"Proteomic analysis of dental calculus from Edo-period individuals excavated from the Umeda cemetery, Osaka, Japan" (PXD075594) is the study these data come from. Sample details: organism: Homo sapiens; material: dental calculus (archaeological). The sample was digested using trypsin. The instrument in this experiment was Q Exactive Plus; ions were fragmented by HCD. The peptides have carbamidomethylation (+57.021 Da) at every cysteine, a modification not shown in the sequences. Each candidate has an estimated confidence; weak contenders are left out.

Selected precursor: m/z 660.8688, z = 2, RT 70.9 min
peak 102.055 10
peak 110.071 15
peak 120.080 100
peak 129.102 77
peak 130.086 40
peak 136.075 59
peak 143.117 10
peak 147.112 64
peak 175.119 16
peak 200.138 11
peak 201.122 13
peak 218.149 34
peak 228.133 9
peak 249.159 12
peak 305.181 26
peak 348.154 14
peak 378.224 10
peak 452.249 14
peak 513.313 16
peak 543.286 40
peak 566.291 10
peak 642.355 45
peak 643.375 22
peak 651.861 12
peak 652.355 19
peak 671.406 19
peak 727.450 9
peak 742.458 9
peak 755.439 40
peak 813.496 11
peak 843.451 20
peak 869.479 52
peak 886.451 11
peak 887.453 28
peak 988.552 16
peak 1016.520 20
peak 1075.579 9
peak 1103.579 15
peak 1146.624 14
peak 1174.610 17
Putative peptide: RLSADVINFSAK
Conf.: very high, 99%
Molecular formula: C58H97N17O18
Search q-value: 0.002
Measured neutral mass: 1319.723 Da
Peak assignments: immonium F 120.080; y1-H2O 129.102; y1 147.112; b8 869.479; b6 642.355; y1-NH3 130.086; b7 755.439; b5 543.286; y2 218.149; y3 305.181; precursor-NH3(2+) 652.355; b11 1174.610; b10 1103.579; a11 1146.624; y4 452.249; y2-NH3 201.122; precursor-H2O(2+) 651.861; y2-H2O 200.138; y5 566.291; b7(2+) 378.224; int(IN) 228.133; a10 1075.579